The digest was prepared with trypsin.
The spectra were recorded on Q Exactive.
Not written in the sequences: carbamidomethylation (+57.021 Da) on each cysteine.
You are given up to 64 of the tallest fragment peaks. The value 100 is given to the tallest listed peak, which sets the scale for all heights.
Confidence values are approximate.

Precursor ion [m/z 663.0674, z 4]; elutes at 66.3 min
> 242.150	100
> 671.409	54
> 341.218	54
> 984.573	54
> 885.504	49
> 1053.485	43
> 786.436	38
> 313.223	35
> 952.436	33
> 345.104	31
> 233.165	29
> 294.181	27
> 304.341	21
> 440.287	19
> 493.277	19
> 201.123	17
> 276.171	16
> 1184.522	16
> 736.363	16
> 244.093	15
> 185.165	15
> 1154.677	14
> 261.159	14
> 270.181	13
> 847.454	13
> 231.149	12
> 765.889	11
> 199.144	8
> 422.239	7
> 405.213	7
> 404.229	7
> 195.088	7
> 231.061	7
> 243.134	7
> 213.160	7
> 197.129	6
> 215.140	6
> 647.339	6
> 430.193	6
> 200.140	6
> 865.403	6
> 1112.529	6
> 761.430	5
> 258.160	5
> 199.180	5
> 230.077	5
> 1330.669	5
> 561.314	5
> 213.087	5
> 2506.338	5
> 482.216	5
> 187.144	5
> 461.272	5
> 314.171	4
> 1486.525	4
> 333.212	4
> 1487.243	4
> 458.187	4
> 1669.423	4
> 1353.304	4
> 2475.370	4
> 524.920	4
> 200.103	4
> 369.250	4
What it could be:
1) KFIEETVHGMVGHMTSENEAQFK 99%
Chemical formula: C115H177N31O37S2
Monoisotopic mass: 2648.2363 Da
Cleavages seen: 11 of 22
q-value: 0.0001
Neutral mass: 2648.240 Da
Stretches of unproven order: K1-F2, I3-E5, T6-V7, H8-H13, N18-E19, F22-K23
Assignments:
294.18  y2
422.24  y3
493.28  y4
736.36  y6
865.40  y7
952.44  y8
1053.49  y9
1184.52  y10
276.17  b2
647.34  b5
847.45  b7
404.23  y3-18
405.21  y3-17
258.16  b2-18